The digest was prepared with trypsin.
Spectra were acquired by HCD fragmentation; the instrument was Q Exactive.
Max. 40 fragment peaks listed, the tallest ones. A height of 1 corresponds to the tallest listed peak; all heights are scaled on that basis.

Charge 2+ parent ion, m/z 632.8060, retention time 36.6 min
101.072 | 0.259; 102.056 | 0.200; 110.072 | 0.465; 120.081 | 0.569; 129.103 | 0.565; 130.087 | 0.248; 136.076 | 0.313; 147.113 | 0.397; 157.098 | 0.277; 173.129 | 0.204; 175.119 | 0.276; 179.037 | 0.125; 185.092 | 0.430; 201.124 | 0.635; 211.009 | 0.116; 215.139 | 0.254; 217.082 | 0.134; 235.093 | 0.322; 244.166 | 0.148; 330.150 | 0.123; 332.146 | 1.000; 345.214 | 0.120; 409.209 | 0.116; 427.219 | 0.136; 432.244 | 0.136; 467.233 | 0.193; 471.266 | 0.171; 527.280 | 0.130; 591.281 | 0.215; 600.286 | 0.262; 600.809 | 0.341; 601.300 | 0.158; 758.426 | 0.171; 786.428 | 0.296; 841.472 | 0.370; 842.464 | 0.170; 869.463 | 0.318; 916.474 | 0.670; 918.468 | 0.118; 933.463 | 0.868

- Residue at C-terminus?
  Glutamate, E.

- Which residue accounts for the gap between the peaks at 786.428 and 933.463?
  The gap is 147.035, which matches methionine (M) with oxidation, residue mass 147.035.

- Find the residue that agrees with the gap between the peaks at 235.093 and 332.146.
  The residue matching the gap of 97.053 is proline (P), residue mass 97.053.

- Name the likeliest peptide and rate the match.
  LSNRPAFM[+15.9949]PSE 0.99

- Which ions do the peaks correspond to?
    102.056 immonium E
  120.081 immonium F
  173.129 a2
  201.124 b2
  217.082 y2-H2O
  235.093 y2
  332.146 y3
  467.233 b8++
  471.266 b4
  600.809 precursor-CH4SO++
  786.428 b7
  869.463 b8-CH4SO
  933.463 b8